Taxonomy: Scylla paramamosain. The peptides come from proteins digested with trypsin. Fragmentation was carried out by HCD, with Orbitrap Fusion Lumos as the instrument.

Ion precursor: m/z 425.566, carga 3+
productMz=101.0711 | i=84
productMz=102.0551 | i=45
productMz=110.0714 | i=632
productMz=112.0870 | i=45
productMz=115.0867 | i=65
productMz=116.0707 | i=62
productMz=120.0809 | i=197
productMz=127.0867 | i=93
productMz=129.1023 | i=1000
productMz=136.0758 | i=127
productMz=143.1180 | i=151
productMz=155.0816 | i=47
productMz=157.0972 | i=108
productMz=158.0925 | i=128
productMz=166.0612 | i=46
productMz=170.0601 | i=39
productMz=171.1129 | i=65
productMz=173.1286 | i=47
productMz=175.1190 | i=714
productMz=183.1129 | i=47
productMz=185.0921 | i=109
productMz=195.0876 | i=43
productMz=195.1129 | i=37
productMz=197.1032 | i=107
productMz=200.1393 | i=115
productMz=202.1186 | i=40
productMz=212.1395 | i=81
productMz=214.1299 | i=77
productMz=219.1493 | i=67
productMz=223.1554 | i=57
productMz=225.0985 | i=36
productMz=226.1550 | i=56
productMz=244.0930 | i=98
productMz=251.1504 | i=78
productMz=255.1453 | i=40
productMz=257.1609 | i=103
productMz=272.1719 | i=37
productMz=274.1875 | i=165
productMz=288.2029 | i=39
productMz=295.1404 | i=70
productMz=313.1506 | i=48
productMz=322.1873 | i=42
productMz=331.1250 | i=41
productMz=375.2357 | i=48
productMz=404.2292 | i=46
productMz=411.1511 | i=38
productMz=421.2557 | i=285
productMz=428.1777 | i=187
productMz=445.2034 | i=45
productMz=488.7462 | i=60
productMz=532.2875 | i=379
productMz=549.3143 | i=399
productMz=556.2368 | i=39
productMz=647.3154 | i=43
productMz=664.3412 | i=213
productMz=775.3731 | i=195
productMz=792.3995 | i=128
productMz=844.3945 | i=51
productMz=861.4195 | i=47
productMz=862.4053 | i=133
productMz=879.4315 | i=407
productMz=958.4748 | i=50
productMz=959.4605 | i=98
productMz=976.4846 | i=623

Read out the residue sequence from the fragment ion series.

The precursor has m/z 425.566 and charge 3+, which gives a neutral mass of 1273.676 Da.

y-ion ladder, read starting at the C-terminus, from H2O plus a proton (19.018):
y1 175.1190: +156.1012 = R
y2 274.1875: +99.0685 = V
y3 421.2557: +147.0682 = F
y4 549.3143: +128.0586 = Q
y5 664.3412: +115.0269 = D
y6 792.3995: +128.0583 = Q
y7 879.4315: +87.0320 = S
y8 976.4846: +97.0531 = P
Last y ion to whole peptide (MH+): 298.20 = a gap, not read here

Result: <298.20>PSQDQFVR, incomplete where a mass is shown.

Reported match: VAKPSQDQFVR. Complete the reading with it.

VAK accounts for the 298.20 gap (calc. 298.200).
Calculated mass 1273.678 Da; observed 1273.676 Da.

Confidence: 99%
Peak identities: 175.1190 (y1), 274.1875 (y2), 421.2557 (y3), 549.3143 (y4), 664.3412 (y5), 792.3995 (y6), 879.4315 (y7), 976.4846 (y8), 488.7462 (y8++), 171.1129 (b2), 158.0925 (y1-NH3), 257.1609 (y2-NH3), 404.2292 (y3-NH3), 532.2875 (y4-NH3), 647.3154 (y5-NH3), 775.3731 (y6-NH3), 861.4195 (y7-H2O), 862.4053 (y7-NH3), 958.4748 (y8-H2O), 959.4605 (y8-NH3), 143.1180 (a2), 157.0972 (int PS-CO), 185.0921 (int PS), 200.1393 (int AK), 226.1550 (int KP), 244.0930 (int QD), 295.1404 (int PSQ-H2O), 313.1506 (int PSQ), 331.1250 (int SQD), 428.1777 (int PSQD), 556.2368 (int PSQDQ), 101.0711 (immonium Q), 112.0870 (immonium R-NH3), 120.0809 (immonium F)